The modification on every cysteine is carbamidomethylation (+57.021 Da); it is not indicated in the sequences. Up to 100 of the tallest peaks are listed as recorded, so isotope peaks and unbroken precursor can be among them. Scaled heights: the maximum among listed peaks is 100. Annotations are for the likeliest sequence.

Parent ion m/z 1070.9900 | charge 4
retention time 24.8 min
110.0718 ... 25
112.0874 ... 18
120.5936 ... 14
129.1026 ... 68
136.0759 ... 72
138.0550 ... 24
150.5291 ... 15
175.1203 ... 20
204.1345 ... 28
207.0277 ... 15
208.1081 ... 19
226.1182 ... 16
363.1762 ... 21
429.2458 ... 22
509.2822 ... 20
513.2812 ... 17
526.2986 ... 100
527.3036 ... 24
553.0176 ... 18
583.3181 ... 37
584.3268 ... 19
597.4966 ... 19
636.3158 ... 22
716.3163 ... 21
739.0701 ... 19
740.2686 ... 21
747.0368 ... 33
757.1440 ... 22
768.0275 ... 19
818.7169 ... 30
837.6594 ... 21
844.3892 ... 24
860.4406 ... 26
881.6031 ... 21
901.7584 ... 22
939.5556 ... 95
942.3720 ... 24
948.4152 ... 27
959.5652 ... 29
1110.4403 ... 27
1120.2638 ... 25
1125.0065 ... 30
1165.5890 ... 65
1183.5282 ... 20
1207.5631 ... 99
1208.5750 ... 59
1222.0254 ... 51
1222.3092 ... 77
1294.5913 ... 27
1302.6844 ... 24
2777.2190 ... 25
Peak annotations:
  204.1345 y2
  429.2458 y4
  526.2986 y5
  583.3181 y6
  860.4406 y8
  1207.5631 y11
  1294.5913 y12
  226.1182 b2
  363.1762 b3
  1183.5282 b22(2+)
  129.1026 y1-18
  208.1081 b2-18
  716.3163 b7-17
  844.3892 b8-17
  110.0718 Imm-H
  136.0759 Imm-Y
  527.3036 y5 isotope
  584.3268 y6 isotope
  1208.5750 y11 isotope
Peptide call: QPHGGQQKPSYGSGYQSHQGQQQSYNQSPYSNYGPPQGK with an M+1 precursor
Estimated confidence: fairly confident
Modifications: none; Chemical formula: C184H263N57O63; Theoretical neutral mass: 4278.9128 Da; Residues the ladder does not order: Q1-P2, G4-Q22, Q23-Q27, P29-S31, N32-Y33, P36-Q37, G38-K39

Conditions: Taxon: Homo sapiens. Recorded for this sample: material: peripheral blood mononuclear cells; treatment: untreated control; extract: nuclear proteins; method: Q Exactive LC-MS/MS. Protease for the digest: trypsin. Frag. method: HCD.